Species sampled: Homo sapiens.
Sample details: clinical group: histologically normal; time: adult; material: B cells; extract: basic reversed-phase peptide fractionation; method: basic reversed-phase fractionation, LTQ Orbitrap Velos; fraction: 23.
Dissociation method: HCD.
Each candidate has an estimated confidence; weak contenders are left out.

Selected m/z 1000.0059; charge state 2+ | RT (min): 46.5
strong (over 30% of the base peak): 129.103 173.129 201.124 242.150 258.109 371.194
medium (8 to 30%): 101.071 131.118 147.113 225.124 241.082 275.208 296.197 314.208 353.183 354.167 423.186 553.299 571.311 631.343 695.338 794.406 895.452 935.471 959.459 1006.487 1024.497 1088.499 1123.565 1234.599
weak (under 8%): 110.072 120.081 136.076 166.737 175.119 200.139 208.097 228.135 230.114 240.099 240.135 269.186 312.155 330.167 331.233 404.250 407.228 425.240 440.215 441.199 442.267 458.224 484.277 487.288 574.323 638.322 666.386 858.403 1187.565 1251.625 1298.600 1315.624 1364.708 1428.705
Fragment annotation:
y1: 147.11
y2: 275.21
y3: 404.25
y5: 638.32
y6: 695.34
y7: 858.40
y8: 959.46
y9: 1088.50
y10: 1187.57
y11: 1315.62
y12: 1428.71
b2: 201.12
b3: 314.21
b4: 442.27
b5: 571.31
y1-18: 129.10
y4-64: 487.29
y5-64: 574.32
y6-64: 631.34
y7-64: 794.41
y8-64: 895.45
y9-64: 1024.50
y10-64: 1123.57
y11-64: 1251.63
y11-17: 1298.60
y12-64: 1364.71
b3-18: 296.20
b4-17: 425.24
b5-18: 553.30
b6-18: 666.39
a2: 173.13
int(VET-18): 312.16
int(VET): 330.17
int(LQE-18): 353.18
int(LQE): 371.19
int(QVET): 458.22
int(ILQE): 484.28
immonium Q: 101.07
immonium Y: 136.08
Sequence: SILQELQVETYGSM(+15.99)EKK, near certain
Mods: oxidation on M14
Chemical formula: C86H143N21O31S
Backbone bonds with an ion: 14 of 16
Protein's organism: Homo sapiens
Order not shown by the fragments: S1-I2, S13-M14